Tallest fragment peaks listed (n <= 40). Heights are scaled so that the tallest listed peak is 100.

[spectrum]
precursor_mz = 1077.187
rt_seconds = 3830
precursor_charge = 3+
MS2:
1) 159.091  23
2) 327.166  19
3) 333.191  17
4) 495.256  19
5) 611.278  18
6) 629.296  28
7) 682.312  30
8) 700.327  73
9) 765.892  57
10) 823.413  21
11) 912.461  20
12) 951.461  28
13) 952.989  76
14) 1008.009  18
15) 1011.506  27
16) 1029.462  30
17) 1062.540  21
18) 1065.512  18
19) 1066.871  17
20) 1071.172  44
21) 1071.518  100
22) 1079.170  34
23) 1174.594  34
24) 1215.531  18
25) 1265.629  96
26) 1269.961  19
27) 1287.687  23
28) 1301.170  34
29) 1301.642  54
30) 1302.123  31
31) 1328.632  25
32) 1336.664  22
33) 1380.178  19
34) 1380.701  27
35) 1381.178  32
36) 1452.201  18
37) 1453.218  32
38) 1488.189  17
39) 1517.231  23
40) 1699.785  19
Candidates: {"PTGAGSSAAPTMWLGAQN[Deamidated]GWLYVHSAVANWK": 0.90}
PTMs: deamidation on N18; Chemical formula: C147H213N39O42S; Theoretical neutral mass: 3228.5451 Da; Matched intensity: 63%; Protein match: C-Jun-amino-terminal kinase-interacting protein 3 (MAPK8IP3, Q9UPT6); Protein positions: 960-990; Organism: Homo sapiens; Stretches of unproven order: P1-A4, G5-S6, P10-M12, G15-Q17, G19-W20, Y22-V23, H24-N29, W30-K31
Assigned peaks: 1071.518 = parent-NH3^3+ | 1265.629 = y22^2+ | 700.327 = b9 | 765.892 = y13^2+ | 1071.172 = parent-H2O^3+ | 1174.594 = y10 | 682.312 = b9-H2O | 1029.462 = b12 | 951.461 = y17^2+ | 629.296 = b8 | 1328.632 = b14 | 159.091 = immonium W | 1287.687 = y11 | 1336.664 = y24^2+ | 823.413 = y14^2+ | 912.461 = y8 | 327.166 = b4 | 1699.785 = b18 | 1380.178 = y25^2+ | 1452.201 = y27^2+ | 1008.009 = y18^2+ | 611.278 = b8-H2O | 1215.531 = b13 | 333.191 = y2

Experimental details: Species sampled: Homo sapiens. Fragmentation was done with HCD.